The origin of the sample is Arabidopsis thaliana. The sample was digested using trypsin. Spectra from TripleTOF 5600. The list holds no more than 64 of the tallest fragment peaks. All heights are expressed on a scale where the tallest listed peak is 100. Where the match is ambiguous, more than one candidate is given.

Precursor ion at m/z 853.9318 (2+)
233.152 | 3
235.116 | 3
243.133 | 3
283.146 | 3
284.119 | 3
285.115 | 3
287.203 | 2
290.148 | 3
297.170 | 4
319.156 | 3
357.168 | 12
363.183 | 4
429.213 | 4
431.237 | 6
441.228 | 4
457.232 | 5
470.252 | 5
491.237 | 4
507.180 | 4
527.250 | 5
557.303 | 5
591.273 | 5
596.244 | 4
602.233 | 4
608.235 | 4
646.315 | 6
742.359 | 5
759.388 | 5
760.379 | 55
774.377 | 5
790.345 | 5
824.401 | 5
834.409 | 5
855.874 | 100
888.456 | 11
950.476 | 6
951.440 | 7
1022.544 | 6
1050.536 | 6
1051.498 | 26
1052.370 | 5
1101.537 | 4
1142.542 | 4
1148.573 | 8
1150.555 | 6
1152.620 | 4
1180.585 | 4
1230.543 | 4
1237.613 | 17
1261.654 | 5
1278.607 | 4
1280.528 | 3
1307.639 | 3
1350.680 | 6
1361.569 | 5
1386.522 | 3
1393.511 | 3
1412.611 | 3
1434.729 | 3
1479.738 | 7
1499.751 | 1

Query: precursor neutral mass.
Neutral mass = 2 × (m/z − 1.00728) = 1705.849 Da.

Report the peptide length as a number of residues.
Residue count: 14.

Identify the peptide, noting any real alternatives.
VQELSVYEINELDR
Match probability: 99%

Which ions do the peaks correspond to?
290.148  y2
470.252  b4
557.303  b5
646.315  y5
742.359  y6-NH3
759.388  y6
888.456  y7
1051.498  y8
1150.555  y9
1237.613  y10
1350.680  y11
1479.738  y12

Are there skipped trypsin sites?
None.

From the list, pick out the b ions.
b4 and b5.

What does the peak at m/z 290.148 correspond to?
The signal at m/z 290.148 corresponds to y2, namely the last 2 residues (DR), charge 1+.